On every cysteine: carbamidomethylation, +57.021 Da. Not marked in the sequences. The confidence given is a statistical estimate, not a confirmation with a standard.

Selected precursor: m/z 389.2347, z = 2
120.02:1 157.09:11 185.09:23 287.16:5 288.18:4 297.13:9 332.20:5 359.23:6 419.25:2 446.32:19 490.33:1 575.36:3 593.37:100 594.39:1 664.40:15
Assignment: LAFSRAL
Confidence: firm
Calculated mass: 776.4545 Da; Share of listed intensity explained: 94%; Bond coverage: 4 of 6; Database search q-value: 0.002; Protein match: RNA polymerase-associated protein CTR9 homolog (CTR9, Q6PD62); Species: Homo sapiens; Precursor neutral mass: 776.455 Da; Order not shown by the fragments: R5-L7
Fragment annotation: 120.02 (imm(F)), 157.09 (a2), 185.09 (b2), 297.13 (y5^2+), 332.20 (b3), 359.23 (y3), 419.25 (b4), 446.32 (y4), 593.37 (y5), 594.39 (y5 13C), 664.40 (y6)

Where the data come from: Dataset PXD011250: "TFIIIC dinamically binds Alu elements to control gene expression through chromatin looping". The origin of the sample is Homo sapiens. Formaldehyde cross-linked cells, sonicated chromatin, immunoprecipitation with anti-GTF3C2 or IgG on protein A beads, on-bead LysC/trypsin digestion, C18 desalting; nano-LC C18 60-min gradient, LTQ Orbitrap Velos Pro, positive DDA, CID top10. The sample: extract: chromatin immunoprecipitation, on-bead tryptic digest. Protease for the digest: trypsin. Fragmentation was carried out by CID, with LTQ Orbitrap Velos as the instrument. The fragment scans are low resolution (about ±0.5 m/z).